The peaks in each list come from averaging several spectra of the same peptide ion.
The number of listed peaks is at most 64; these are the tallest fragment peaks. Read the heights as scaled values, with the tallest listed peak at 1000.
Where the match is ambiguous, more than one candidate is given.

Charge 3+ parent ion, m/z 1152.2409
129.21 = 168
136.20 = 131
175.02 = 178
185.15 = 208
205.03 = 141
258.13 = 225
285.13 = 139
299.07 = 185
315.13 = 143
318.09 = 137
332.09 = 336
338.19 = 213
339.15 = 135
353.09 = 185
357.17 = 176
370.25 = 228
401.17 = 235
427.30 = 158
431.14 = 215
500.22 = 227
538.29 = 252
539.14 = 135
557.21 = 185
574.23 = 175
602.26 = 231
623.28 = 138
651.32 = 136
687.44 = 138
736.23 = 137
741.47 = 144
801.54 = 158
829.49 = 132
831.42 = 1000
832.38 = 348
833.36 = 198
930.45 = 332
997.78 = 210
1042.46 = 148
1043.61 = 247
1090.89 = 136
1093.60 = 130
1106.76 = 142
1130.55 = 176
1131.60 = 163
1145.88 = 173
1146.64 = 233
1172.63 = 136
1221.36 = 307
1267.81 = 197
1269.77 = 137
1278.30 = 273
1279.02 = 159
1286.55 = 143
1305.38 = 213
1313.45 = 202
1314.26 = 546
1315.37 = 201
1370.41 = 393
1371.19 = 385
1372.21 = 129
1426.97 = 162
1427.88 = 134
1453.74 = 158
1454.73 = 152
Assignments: 332.09: y3; 431.14: y4; 831.42: y8; 930.45: y9; 1043.61: y10; 1453.74: y14; 1221.36: y23^2+; 1279.02: y24^2+; 1314.26: y25^2+; 1370.41: y26^2+; 1090.89: y32^3+; 185.15: b2; 299.07: b4; 602.26: b7; 258.13: y2-NH3; 315.13: y3-NH3; 1269.77: y24-H2O^2+; 370.25: a5; 574.23: a7; 687.44: b14^2+ or a8; 832.38: y8 isotope; 1454.73: y14 isotope
Possible peptides:
1. LAGGVGM[Oxidation]ILAN[Deamidated]TEESGEELIADSHLVPATMVGQK	0.90
PTMs: oxidation on M7 and deamidation on N11 | Matched intensity: 45% | Order not fixed by the main ion series: L1-A2, V5-M7, T12-I20, A21-H24, P27-M30, G32-K34

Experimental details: Taxon: Zea mays. Peptides were fragmented with HCD. Fragment masses are of low resolution, good to about 0.5 m/z.